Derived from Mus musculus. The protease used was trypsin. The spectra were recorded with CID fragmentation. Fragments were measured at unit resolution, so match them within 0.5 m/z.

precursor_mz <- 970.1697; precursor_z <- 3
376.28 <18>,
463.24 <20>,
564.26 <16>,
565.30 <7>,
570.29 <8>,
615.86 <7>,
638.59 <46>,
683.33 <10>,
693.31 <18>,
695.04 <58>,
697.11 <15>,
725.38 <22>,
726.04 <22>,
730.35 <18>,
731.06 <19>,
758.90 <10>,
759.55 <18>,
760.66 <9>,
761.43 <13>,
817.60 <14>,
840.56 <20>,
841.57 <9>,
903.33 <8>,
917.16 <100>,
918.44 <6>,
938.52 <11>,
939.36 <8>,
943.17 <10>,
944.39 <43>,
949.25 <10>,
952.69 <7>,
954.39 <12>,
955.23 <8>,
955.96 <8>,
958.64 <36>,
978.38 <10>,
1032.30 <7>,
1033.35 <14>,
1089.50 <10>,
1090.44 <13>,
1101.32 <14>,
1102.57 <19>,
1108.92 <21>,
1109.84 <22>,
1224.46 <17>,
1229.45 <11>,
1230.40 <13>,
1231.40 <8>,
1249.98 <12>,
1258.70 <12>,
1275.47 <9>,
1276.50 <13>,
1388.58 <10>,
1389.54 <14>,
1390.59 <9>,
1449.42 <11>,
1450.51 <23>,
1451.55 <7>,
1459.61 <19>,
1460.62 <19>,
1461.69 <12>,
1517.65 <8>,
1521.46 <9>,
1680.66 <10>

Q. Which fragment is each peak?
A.
376.28,y1
463.24,y2
564.26,y3
565.30,y3 13C
570.29,b4
638.59,b10²⁺
683.33,b5
693.31,y4
695.04,b11²⁺
697.11,y9²⁺
725.38,y10²⁺
730.35,b12²⁺
758.90,b13²⁺
817.60,y12²⁺
840.56,b14²⁺ or y5
903.33,b7
954.39,y6
955.23,y6 13C
978.38,b16²⁺
1032.30,b8
1089.50,b9
1101.32,y7
1108.92,b18²⁺
1229.45,y8
1275.47,b10
1276.50,y20²⁺
1388.58,b11
1449.42,y10
1459.61,b12
1460.62,b12 13C

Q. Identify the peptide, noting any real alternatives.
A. [TMT6plex]-GALVLGYEGWLAGYQM[Oxidation]NFETSK[TMT6plex]
ID confidence: very high

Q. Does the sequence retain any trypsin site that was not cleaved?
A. Zero.

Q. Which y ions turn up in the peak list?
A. y1, y2, y3, y4, y6, y7, y8, y9, y10, y12 and y20.

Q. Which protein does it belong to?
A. Non-selective voltage-gated ion channel VDAC1 (Vdac1, Q60932), residues 153 to 174.